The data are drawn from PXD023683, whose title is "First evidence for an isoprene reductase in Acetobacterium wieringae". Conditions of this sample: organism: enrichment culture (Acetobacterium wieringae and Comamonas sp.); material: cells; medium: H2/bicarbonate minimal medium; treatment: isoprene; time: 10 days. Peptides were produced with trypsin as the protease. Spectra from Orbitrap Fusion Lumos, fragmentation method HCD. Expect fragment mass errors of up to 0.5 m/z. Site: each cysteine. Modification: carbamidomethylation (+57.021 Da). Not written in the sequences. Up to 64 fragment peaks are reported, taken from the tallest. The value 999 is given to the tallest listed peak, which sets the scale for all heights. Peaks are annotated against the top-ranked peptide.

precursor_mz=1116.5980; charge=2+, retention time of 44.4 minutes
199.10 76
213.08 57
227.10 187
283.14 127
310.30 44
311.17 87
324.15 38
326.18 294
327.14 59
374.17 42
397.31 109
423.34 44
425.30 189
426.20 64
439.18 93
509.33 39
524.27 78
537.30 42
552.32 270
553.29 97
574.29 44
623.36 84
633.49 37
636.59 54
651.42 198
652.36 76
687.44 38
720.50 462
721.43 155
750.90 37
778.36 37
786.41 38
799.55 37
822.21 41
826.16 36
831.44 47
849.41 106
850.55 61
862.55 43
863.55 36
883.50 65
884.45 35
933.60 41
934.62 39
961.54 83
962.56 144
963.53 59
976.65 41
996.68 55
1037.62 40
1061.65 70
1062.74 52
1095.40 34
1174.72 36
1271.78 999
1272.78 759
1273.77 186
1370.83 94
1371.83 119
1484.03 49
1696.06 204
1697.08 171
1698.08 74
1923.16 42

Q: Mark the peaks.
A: y11 at 1271.78; y11 iso1 at 1272.78; y6 at 720.50; y4 at 552.32; y15 at 1696.06; y15 iso1 at 1697.08; y6 iso1 at 721.43; y8 at 962.56; a2 at 283.14; y7 at 849.41; y4 iso1 at 553.29; y12 at 1370.83; b2 at 311.17; y5 at 623.36; b8 at 961.54; y9 at 1061.65; y7 iso1 at 850.55; y8 iso1 at 963.53; y11^2 at 636.59; y9 iso1 at 1062.74; y13 at 1484.03; y7-H2O at 831.44; b7 at 862.55; b4 at 537.30; a8 at 933.60; a4 at 509.33; y10 at 1174.72

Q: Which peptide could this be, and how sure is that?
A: YFPEPDLVPIVLEPAYIEK - firm